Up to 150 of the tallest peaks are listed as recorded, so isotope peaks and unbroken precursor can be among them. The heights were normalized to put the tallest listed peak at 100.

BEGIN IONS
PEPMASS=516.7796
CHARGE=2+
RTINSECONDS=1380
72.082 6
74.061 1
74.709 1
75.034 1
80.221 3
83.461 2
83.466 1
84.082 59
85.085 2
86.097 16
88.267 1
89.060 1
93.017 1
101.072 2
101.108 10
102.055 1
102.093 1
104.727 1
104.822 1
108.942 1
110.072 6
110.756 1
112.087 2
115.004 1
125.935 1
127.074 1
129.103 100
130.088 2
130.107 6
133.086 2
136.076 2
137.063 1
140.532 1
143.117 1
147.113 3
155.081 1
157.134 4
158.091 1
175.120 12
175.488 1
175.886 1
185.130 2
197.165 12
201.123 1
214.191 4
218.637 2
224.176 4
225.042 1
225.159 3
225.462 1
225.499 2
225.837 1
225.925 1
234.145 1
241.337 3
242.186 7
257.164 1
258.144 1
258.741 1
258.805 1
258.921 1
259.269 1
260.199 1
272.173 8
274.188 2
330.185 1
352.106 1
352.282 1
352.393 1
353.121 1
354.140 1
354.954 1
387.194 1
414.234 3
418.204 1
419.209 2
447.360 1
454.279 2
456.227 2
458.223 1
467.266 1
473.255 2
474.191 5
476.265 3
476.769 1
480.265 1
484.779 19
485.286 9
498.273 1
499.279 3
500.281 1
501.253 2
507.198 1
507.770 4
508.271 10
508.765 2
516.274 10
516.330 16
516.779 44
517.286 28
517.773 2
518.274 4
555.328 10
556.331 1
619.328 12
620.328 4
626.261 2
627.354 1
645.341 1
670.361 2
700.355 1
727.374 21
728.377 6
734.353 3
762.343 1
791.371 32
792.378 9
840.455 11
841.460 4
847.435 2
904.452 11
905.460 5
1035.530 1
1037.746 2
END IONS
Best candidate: KIGDTPM[+15.9949]VR
Probability correct: 99%
Mods: oxidation on M7 | Formula: C43H77N13O14S | Theoretical neutral mass: 1031.5434 Da | Explained intensity: 57% | Bonds covered: 7 of 8 | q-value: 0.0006 | Protein: Cystathionine beta-synthase (CBS, P35520) | Residues: 83-91 | Residues the ladder does not order: P6-M7
Peak identities:
175.120  y1
274.188  y2
619.328  y5
734.353  y6
791.371  y7
904.452  y8
242.186  b2
414.234  b4
258.144  b5^2
158.091  y1-NH3
257.164  y2-NH3
454.279  y4-CH4SO
501.253  y4-NH3
555.328  y5-CH4SO
727.374  y7-CH4SO
840.455  y8-CH4SO
224.176  b2-H2O
225.159  b2-NH3
101.108  a1
214.191  a2
484.779  precursor-CH4SO^2
507.770  precursor-H2O^2
508.271  precursor-NH3^2
516.779  precursor^2
72.082  imm(V)
74.061  imm(T)
84.082  imm(K-NH3)
86.097  imm(L/I)
112.087  imm(R-NH3)
85.085  imm(K-NH3) 13C
485.286  precursor-CH4SO^2 13C
517.286  precursor^2 13C
556.331  y5-CH4SO 13C
620.328  y5 13C
728.377  y7-CH4SO 13C
792.378  y7 13C
841.460  y8-CH4SO 13C
905.460  y8 13C

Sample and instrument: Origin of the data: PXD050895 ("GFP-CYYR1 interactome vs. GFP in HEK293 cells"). The sample is from Homo sapiens. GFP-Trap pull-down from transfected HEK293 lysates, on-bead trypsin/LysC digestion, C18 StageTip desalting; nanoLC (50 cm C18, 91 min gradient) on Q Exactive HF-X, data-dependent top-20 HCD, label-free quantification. Recorded for this sample: strain: HEK293; material: cell lysate; extract: GFP-Trap affinity pull-down. The sample was digested using trypsin. For these measurements the instrument was Q Exactive HF-X and fragmentation was done by HCD.